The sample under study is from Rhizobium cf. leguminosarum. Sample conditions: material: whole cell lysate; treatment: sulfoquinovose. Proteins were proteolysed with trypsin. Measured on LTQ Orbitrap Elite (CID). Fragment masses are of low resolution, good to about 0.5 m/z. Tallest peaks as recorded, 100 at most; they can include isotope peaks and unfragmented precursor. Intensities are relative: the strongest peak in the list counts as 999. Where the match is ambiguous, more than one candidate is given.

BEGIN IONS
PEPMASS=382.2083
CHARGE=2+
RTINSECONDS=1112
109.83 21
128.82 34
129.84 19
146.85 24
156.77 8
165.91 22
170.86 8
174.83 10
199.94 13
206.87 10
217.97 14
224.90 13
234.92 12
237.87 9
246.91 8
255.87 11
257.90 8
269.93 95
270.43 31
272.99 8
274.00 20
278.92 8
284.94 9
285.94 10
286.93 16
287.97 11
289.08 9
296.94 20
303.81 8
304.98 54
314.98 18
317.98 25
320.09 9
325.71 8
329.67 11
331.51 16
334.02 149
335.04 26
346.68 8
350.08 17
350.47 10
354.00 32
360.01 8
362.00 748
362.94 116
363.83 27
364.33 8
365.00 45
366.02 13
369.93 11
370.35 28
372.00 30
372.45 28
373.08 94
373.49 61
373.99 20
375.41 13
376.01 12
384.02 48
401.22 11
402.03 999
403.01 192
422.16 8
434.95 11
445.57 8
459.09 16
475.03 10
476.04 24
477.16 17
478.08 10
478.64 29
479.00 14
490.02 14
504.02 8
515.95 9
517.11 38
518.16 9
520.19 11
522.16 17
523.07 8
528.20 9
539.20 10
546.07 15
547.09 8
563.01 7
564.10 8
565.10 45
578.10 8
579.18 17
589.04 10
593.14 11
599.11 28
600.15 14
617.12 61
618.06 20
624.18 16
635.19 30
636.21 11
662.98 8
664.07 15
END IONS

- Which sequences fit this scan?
  [Gln->pyro-Glu]-QLHPSAK
Match confidence: 0.95

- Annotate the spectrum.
  Imm-H	109.83
y1	146.85
y5(2+)	269.93
y3	304.98
a3	334.02
b3	362.00
b3 13C	362.94
parent-18(2+)	373.08
y4	402.03
y4 13C	403.01
b6-18	599.11
b6-18 13C	600.15
b6	617.12
b6 13C	618.06
y6-17	635.19
y6-17 13C	636.21

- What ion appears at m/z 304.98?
  m/z 304.98 = y3; the last 3 residues (SAK), charge 1+.

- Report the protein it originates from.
  ATPase (BMW22_14920, A0A1L3ZGT0, Rhizobium leguminosarum), residues 126 to 132; it is shared, with other genes numbering 7.

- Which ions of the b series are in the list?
  b3 and b6.

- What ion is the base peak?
  It is y4 at m/z 402.03: the last 4 residues (PSAK), charge 1+.